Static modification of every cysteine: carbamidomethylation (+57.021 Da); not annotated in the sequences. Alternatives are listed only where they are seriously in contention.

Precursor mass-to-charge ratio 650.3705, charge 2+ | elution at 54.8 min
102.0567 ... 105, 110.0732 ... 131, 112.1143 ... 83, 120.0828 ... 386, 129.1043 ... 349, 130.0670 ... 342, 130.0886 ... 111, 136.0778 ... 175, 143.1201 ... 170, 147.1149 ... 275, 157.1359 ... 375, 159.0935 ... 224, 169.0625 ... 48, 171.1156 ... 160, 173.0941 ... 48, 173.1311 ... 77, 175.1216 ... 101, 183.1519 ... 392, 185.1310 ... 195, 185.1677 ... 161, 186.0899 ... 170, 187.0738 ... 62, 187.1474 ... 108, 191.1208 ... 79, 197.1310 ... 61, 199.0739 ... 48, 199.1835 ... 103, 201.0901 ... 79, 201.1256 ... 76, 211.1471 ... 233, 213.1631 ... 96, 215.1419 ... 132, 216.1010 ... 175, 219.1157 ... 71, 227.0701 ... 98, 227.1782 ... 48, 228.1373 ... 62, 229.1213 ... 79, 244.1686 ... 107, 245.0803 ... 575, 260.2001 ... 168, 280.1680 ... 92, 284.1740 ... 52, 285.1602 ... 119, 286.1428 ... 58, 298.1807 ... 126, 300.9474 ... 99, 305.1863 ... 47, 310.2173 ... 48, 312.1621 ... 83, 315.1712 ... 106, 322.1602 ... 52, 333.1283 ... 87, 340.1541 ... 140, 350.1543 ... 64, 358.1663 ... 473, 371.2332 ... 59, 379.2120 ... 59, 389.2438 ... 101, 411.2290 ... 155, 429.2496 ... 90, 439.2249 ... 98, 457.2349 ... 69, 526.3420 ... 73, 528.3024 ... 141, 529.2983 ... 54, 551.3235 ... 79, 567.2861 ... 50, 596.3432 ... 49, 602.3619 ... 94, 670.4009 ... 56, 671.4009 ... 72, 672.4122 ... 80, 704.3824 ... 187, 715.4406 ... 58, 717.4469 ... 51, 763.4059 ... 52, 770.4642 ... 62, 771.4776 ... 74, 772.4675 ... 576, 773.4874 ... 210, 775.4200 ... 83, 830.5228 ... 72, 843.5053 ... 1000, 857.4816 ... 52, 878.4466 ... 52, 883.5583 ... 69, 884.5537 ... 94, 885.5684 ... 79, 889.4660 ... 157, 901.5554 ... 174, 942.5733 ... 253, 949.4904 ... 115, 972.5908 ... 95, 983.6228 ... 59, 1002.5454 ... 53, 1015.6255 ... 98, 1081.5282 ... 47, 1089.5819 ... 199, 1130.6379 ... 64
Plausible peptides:
  EDLVAGLNVELK, 99%
Modified residues: none | Molecular formula: C57H98N14O20 | Backbone bonds with an ion: 9 of 11 | Species: Brochothrix thermosphacta | Measured neutral mass: 1298.726 Da | Residues the ladder does not order: E1-D2, N8-V9
Ion assignments: {"147.1149": "y1", "260.2001": "y2", "389.2438": "y3", "602.3619": "y5", "715.4406": "y6", "772.4675": "y7", "843.5053": "y8", "942.5733": "y9", "245.0803": "b2", "358.1663": "b3", "457.2349": "b4", "129.1043": "y1-H2O", "130.0886": "y1-NH3", "371.2332": "y3-H2O", "227.0701": "b2-H2O", "340.1541": "b3-H2O", "439.2249": "b4-H2O", "567.2861": "b6-H2O", "102.0567": "a1", "228.1373": "int VAG", "285.1602": "int GLN"}

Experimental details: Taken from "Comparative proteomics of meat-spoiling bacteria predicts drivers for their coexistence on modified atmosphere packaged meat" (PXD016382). Recorded for this sample: material: bacterial cells; medium: meat simulation medium; time: exponential growth phase. Digestion enzyme: trypsin. Spectra were recorded on Q Exactive HF-X using HCD fragmentation.